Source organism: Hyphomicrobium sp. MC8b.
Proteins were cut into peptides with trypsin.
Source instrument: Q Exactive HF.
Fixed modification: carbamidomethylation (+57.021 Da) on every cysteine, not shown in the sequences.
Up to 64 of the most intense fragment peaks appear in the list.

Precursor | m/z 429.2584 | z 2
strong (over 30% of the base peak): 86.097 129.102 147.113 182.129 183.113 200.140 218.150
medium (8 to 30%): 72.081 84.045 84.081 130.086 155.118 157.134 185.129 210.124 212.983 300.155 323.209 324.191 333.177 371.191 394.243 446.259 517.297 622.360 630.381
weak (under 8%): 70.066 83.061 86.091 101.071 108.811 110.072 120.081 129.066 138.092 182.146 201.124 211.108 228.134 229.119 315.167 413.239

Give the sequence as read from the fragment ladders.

Neutral mass 856.502 Da (precursor m/z 429.2584, 2+).

Beginning at water plus a proton (19.018), read the y ions from the C-terminus:
y1 147.113: +128.095 = K
y2 218.150: +71.037 = A
y3 333.177: +115.027 = D
y4 446.259: +113.082 = L/I
y5 517.297: +71.038 = A
y6 630.381: +113.084 = L/I
The last y ion falls 227.13 short of MH+, which corresponds to a gap that could be A + R, or L/I + N, or Q + V

Result: [227.13]LALDAK, incomplete where a mass is shown. L stands for leucine or isoleucine, which have the same mass.

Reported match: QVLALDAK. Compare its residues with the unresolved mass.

Gap 227.13 -> QV (227.127)
The whole peptide comes to 856.502 Da, against 856.502 measured.

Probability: 99%
Explained peaks:
- immonium L/I, 86.097
- y2, 218.150
- y1-18, 129.102
- a2, 200.140
- y1, 147.113
- b2-18, 210.124
- immonium K-17, 84.081
- y5, 517.297
- y3, 333.177
- int ALD, 300.155
- y1-17, 130.086
- int LA, 185.129
- int LA-28, 157.134
- y4, 446.259
- b3-18, 323.209
- b3-17, 324.191
- b4-18, 394.243
- immonium V, 72.081
- y6, 630.381
- int ALDA, 371.191
- b6-18, 622.360
- immonium Q-17, 84.045
- y2-17, 201.124
- b2, 228.134
- a1, 101.071
- b2-17, 211.108
- int LD, 229.119
- int LALD, 413.239
- y3-18, 315.167